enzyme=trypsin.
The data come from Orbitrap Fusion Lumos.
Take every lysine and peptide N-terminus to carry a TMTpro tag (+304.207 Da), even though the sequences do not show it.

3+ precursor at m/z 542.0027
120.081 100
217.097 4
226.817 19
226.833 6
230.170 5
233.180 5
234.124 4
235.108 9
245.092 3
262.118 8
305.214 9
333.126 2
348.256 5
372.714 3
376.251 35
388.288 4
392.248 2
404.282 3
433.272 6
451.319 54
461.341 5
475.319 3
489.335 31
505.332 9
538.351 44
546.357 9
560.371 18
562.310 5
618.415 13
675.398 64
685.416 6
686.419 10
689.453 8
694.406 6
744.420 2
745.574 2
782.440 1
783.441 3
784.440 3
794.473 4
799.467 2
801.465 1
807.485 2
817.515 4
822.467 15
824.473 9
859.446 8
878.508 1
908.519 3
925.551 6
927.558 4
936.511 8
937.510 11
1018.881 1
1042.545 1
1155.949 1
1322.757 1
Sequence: SLLAQLDQK (near certain)
PTMs: only the fixed ones
Formula: C60[13C]14H128N14[15N]4O21
Calculated monoisotopic mass: 1622.9853 Da
Mass error: +0.6 ppm
Share of listed intensity explained: 18%
Bond coverage: 7 of 8
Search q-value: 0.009
Order not shown by the fragments: D7-Q8
Annotation: 305.214 whole tag; 392.248 b1; 451.319 y1; 505.332 b2; 618.415 b3; 689.453 b4; 694.406 y3; 807.485 y4; 817.515 b5